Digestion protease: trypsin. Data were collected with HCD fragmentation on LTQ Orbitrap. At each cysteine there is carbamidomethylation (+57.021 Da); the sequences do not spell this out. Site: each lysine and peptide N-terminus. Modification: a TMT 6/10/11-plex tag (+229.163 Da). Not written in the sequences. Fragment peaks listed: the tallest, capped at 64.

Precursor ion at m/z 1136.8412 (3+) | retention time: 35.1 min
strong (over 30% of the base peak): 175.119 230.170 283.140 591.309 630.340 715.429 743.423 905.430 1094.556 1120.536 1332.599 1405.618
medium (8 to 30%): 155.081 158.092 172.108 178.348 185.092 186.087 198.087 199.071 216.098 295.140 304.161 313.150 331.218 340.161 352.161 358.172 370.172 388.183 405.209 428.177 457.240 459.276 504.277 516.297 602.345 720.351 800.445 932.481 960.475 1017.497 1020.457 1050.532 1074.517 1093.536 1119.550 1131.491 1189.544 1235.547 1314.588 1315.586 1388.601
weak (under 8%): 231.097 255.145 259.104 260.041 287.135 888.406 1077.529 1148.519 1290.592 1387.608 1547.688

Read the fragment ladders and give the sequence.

The neutral mass of the precursor (m/z 1136.8412, 3+) is 3407.502 Da.

y ions in order from the C-terminus, measured from water plus a proton (19.018):
y1 175.119: +156.101 = R
y2 304.161: +129.042 = E
y3 405.209: +101.048 = T
y4 504.277: +99.068 = V
y5 591.309: +87.032 = S
y6 720.351: +129.042 = E
y8 905.430: +185.079 = a mass that would fit A + N, or G + Q
y9 1020.457: +115.027 = D
y10 1148.519: +128.062 = Q
y11 1235.547: +87.028 = S
y12 1332.599: +97.052 = P
y14 1547.688: +215.089 = a mass that would fit N + T, or Q + S
Delta (MH+ - last y): 1860.82 = an unassigned stretch

The b ions, taken from the N-terminus, build up from a proton (1.007):
b1 331.218: +330.211 = T with the terminal +229.16
b2 459.276: +128.058 = Q
b3 516.297: +57.021 = G
b4 630.340: +114.043 = N
b5 743.423: +113.083 = L/I
b6 800.445: +57.022 = G
b7 960.475: +160.030 = C(+57.02)
b8 1017.497: +57.022 = G
b9 1074.517: +57.020 = G
b10 1189.544: +115.027 = D
b11 1290.592: +101.048 = T
b12 1405.618: +115.026 = D

Given the precursor mass, the b ion at 1405.618 and the y ion at 1547.688 break bonds that are 456.21 apart: an unassigned stretch

That gives TQGNLGCGGDTD<456.21><215.089>PSQD<185.079>ESVTER; these steps do not settle the rest. I and L are not distinguished.

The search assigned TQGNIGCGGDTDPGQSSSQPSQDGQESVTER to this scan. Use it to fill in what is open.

456.21 = PGQSS (calculated 456.197)
215.089 = SQ (calculated 215.091)
185.079 = GQ (calculated 185.080)
Its calculated mass is 3407.497 Da, and the precursor gives 3407.502.

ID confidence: confident, 99%
Peak labels: 175.119 is y1, 304.161 is y2, 405.209 is y3, 504.277 is y4, 591.309 is y5, 720.351 is y6, 905.430 is y8, 1020.457 is y9, 1148.519 is y10, 1235.547 is y11, 1332.599 is y12, 1547.688 is y14, 331.218 is b1, 459.276 is b2, 516.297 is b3, 630.340 is b4, 743.423 is b5, 800.445 is b6, 960.475 is b7, 1017.497 is b8, 1074.517 is b9, 1189.544 is b10, 1290.592 is b11, 1405.618 is b12, 158.092 is y1-NH3, 287.135 is y2-NH3, 388.183 is y3-NH3, 888.406 is y8-NH3, 1131.491 is y10-NH3, 1314.588 is y12-H2O, 1387.608 is b12-H2O, 1388.601 is b12-NH3, 602.345 is a4, 715.429 is a5, 932.481 is a7, 155.081 is PG internal, 185.092 is PS internal, 186.087 is QG internal, 198.087 is QS-H2O internal, 216.098 is QS internal, 231.097 is TE internal, 283.140 is PGQ internal, 295.140 is SQP-H2O internal, 313.150 is SQP internal, 370.172 is PGQS internal, 428.177 is PSQD internal, 230.170 is whole tag, 1315.586 is y12-H2O isotope